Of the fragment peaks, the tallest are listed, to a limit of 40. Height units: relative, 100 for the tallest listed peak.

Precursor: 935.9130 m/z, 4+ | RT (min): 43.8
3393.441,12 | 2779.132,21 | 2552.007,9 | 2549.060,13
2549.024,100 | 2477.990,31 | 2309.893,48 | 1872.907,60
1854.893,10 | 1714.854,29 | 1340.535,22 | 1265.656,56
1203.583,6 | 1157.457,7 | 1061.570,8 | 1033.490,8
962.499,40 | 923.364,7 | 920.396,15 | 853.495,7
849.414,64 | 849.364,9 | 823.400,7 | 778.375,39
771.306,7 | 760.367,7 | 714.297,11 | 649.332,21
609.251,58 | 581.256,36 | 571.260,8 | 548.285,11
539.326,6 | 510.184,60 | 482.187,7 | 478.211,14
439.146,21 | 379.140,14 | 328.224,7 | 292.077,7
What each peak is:
m/z 548.29: y5+
m/z 649.33: y6+ +T
m/z 778.38: y7+ +E
m/z 849.41: y8+ +A
m/z 962.50: y9+ +I
m/z 1061.57: y10+ +V
m/z 714.30: b7+
m/z 2309.89: b21+
m/z 2477.99: b23+ +PA
m/z 2549.02: b24+ +A
m/z 1340.54: b25++ +M
m/z 2779.13: b26+ +V
m/z 760.37: y7-H2O+
m/z 482.19: b5-H2O+
Likeliest peptide: APESDDVDEDWDIEDDHPTGAPAAMVIAETQAAMK (confidence 90%)
Mods: none | Monoisotopic mass: 3739.6142 Da | Explained intensity: 47% | From protein: Ribosome hibernation promoting factor (hpf, A0A0H3CE34) | Residues: 116-150 | Protein's organism: Caulobacter vibrioides | Precursor neutral mass: 3739.623 Da

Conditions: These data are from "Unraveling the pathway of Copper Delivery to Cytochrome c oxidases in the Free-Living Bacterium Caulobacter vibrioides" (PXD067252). The sample was prepared from Caulobacter vibrioides NA1000. Recorded for this sample: strain: NA1000; material: whole cells. Protein cleavage by trypsin. Measured on timsTOF Pro.